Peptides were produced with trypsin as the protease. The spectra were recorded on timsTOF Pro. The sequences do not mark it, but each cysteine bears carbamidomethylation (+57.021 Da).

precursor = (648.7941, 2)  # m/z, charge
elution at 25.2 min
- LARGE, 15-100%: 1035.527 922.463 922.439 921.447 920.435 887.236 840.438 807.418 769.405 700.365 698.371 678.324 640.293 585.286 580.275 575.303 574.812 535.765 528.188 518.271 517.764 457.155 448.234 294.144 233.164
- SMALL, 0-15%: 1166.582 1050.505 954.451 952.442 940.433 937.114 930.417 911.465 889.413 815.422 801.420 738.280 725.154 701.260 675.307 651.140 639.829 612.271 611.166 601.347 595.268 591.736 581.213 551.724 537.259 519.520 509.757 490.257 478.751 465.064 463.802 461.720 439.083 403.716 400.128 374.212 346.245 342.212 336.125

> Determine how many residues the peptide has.
Its length is 11 residues.

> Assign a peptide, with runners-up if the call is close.
[-17.0265]-QDTEAALHCLR [99%]

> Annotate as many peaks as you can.
mz,ion
585.286,y4
698.371,y5
840.438,y7
457.155,b4
528.188,b5
448.234,y3
769.405,y6
535.765,y9 2+
640.293,prec-NH3 2+
952.442,y8-NH3
581.213,b6-H2O

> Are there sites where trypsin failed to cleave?
No.